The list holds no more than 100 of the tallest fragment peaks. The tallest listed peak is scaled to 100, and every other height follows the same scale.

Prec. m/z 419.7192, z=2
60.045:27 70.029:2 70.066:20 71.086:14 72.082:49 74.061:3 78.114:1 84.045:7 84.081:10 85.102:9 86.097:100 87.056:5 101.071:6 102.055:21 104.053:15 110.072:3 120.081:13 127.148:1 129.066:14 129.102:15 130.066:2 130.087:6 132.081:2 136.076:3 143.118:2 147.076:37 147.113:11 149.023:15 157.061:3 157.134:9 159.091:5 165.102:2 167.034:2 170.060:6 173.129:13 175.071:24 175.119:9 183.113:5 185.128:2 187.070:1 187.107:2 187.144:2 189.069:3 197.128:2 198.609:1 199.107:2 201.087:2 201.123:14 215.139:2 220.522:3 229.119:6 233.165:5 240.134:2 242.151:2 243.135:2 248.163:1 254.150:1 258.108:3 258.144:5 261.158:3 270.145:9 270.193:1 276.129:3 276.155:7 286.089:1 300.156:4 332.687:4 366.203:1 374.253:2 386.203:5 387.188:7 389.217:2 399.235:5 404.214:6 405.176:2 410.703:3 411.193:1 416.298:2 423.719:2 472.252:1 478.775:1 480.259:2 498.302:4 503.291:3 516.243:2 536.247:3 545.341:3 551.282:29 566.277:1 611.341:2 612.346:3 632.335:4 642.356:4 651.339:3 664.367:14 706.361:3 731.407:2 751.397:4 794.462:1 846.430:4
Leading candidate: SSLFQEK, probability 99%
PTMs: none; Share of listed intensity explained: 58%; Bond coverage: 6 of 6; Order taken from the database: none
Ions assigned: {"147.11": "y1", "276.16": "y2", "404.21": "y3", "551.28": "y4", "664.37": "y5", "332.69": "y5^2+", "751.40": "y6", "175.07": "b2", "129.10": "y1-H2O", "130.09": "y1-NH3", "258.14": "y2-H2O", "386.20": "y3-H2O", "387.19": "y3-NH3", "157.06": "b2-H2O", "270.15": "b3-H2O", "60.05": "a1", "147.08": "a2", "173.13": "int(SL-CO)", "183.11": "int(SL-H2O)", "201.12": "int(SL)", "233.17": "int(LF-CO)", "258.11": "int(QE)", "261.16": "int(LF)", "389.22": "int(LFQ)", "405.18": "int(FQE)", "84.05": "Imm-E-H2O", "84.08": "Imm-K-NH3", "86.10": "Imm-L/I", "101.07": "Imm-Q", "102.06": "Imm-E", "120.08": "Imm-F"}

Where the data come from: Taxon: Homo sapiens. The sample: strain: HEK293; material: cell lysate; extract: GFP-Trap affinity pull-down. Proteins were cut into peptides with trypsin. The fragmentation method was HCD, and the measurements were made on Q Exactive HF-X.